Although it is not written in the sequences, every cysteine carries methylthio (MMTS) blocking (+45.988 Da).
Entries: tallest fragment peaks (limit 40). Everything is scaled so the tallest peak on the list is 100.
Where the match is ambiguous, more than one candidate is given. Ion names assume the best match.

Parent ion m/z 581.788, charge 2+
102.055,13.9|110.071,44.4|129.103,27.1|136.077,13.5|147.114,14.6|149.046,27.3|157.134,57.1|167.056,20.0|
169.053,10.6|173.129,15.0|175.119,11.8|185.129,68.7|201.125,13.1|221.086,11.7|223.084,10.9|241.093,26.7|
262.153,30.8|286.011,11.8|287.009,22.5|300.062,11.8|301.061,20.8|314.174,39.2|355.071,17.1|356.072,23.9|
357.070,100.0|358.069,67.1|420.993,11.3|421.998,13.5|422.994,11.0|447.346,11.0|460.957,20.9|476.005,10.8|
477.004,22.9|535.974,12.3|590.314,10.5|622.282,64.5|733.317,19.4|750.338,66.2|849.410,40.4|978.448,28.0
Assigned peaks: y1 +K = 147.114; y7 = 849.410; y8 +E = 978.448; b2 +AL = 185.129; b3 +E = 314.174; y1-H2O = 129.103; a2 = 157.134; E immonium = 102.055; H immonium = 110.071; Y immonium = 136.077
Rank 1: ALESSYHLDK
Estimated confidence: probable
Mods: none | Formula: C51H79N13O18 | Matched intensity: 32% | Cleavages seen: 3 of 9

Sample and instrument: This sample is of Saccharomyces cerevisiae origin. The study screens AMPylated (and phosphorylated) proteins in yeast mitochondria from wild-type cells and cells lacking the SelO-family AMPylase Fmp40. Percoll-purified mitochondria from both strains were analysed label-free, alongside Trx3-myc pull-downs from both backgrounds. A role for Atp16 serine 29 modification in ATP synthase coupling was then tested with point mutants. Sample details: material: mitochondria; method: Orbitrap Exploris 480, DDA positive mode. Protease used: trypsin.